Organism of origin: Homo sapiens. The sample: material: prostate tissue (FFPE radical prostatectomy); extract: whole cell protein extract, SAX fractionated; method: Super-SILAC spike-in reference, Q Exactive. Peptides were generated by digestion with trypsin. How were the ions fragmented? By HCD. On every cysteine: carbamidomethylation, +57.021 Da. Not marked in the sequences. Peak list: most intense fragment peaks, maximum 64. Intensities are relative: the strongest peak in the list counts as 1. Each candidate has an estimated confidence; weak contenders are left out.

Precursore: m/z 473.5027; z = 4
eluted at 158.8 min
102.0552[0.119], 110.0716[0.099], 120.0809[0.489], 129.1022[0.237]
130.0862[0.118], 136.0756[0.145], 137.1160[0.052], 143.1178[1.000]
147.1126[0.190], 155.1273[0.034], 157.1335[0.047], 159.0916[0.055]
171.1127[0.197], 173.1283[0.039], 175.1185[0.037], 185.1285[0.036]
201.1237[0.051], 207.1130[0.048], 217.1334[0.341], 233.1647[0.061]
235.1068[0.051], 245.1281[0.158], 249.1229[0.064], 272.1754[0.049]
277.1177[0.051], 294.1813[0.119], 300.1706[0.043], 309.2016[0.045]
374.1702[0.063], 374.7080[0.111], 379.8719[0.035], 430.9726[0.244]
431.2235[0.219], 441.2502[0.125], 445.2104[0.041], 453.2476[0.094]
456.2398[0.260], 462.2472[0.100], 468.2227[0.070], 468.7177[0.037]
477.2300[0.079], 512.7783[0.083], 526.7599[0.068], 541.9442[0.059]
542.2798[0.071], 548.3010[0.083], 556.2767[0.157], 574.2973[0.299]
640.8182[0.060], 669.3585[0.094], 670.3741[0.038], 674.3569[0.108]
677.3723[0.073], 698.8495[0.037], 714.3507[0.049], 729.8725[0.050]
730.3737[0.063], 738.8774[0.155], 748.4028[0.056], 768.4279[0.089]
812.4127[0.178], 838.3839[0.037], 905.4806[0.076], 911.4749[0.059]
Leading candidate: GLPFEAENKHVIDFFK
Confidence in the match: very strong
Modified residues: none
Error: +7.4 ppm
Protein match: RNA-binding protein 12 (RBM12, Q9NTZ6)
Protein positions: 436-451
Identified fragments: 143.1178 = a2+, 120.0809 = Imm-F, 217.1334 = int. PF-CO, 574.2973 = y14+++, 430.9726 = y14++++, 129.1022 = y1-H2O+, 431.2235 = y14++++ isotope, 171.1127 = b2+, 147.1126 = y1+, 812.4127 = y13++, 245.1281 = int. PF, 556.2767 = y4+, 738.8774 = y12++, 441.2502 = y3+, 102.0552 = Imm-E, 294.1813 = y2+, 130.0862 = y1-NH3+, 674.3569 = y11++, 110.0716 = Imm-H, 669.3585 = y5+, 453.2476 = y7++, 768.4279 = y6+, 905.4806 = y7+, 542.2798 = y13+++ isotope, 249.1229 = int. FE-CO, 730.3737 = y12-H2O++ isotope, 374.1702 = int. PFE, 541.9442 = y13+++, 277.1177 = int. FE, 729.8725 = y12-H2O++, 445.2104 = int. PFEA